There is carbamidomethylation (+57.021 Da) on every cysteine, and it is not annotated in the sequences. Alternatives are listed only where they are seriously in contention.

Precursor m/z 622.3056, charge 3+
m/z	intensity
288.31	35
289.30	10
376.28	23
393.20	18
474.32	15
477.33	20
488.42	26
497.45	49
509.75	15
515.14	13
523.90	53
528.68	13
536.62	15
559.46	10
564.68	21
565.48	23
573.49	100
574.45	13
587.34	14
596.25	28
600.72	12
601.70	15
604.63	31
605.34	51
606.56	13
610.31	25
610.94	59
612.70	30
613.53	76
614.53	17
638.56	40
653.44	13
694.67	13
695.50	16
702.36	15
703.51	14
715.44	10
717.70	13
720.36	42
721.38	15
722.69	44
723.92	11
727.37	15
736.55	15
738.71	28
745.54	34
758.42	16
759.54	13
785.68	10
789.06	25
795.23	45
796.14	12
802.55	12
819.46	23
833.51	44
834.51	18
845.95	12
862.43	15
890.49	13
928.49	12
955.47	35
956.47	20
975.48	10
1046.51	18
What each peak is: [(573.49, "b10++"), (523.90, "b9++"), (605.34, "y5"), (720.36, "y6"), (745.54, "b13++"), (488.42, "b8++"), (789.06, "b14++"), (819.46, "y7"), (376.28, "y3"), (477.33, "y4"), (1046.51, "b9"), (862.43, "b7"), (721.38, "y6 13C"), (702.36, "y6-H2O"), (736.55, "b13-H2O++"), (587.34, "y5-H2O"), (890.49, "y8"), (845.95, "b15++"), (715.44, "b6"), (975.48, "b8")]
Candidates:
#1 NKEDDIFLAVDQTSNR [99%]
Modified residues: none
Chemical formula: C78H125N23O30
Calculated mass: 1863.8963 Da
Error: -0.7 ppm
Cleavages seen: 10 of 15
Observed mass: 1863.895 Da

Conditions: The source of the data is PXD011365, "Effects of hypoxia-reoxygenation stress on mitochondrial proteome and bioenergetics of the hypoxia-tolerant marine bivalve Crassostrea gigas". The sample was prepared from Magallana gigas. Experimental condition: material: gill mitochondria; extract: phosphoprotein-enriched mitochondrial proteins. Digestion: trypsin. Fragment m/z values are accurate only to about 0.5.